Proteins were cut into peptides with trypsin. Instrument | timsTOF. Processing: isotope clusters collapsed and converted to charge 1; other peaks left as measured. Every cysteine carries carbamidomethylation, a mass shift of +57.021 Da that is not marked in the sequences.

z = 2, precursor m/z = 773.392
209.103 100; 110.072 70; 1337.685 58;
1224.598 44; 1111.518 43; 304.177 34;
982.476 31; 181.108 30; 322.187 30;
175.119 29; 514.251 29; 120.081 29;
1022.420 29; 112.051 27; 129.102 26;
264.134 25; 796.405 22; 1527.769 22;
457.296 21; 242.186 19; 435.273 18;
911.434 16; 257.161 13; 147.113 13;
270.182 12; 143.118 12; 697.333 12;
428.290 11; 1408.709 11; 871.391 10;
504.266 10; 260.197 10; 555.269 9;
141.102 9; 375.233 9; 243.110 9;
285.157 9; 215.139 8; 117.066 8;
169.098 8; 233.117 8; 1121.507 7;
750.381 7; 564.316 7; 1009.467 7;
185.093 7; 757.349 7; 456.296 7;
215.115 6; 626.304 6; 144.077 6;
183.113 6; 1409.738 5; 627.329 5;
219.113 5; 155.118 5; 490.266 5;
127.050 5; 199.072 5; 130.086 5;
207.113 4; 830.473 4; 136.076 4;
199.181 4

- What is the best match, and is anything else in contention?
  HALLEADVAAHQDR
Match confidence: almost certain

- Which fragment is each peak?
  Imm-H at 110.072 | y1 at 175.119 | a2 at 181.108 | b2 at 209.103 | b3-H2O at 304.177 | b3 at 322.187 | b4 at 435.273 | y4 at 555.269 | b5 at 564.316 | y5 at 626.304 | y6 at 697.333 | b7 at 750.381 | y7 at 796.405 | y8 at 911.434 | y9 at 982.476 | y10 at 1111.518 | y11 at 1224.598 | y12 at 1337.685 | y13 at 1408.709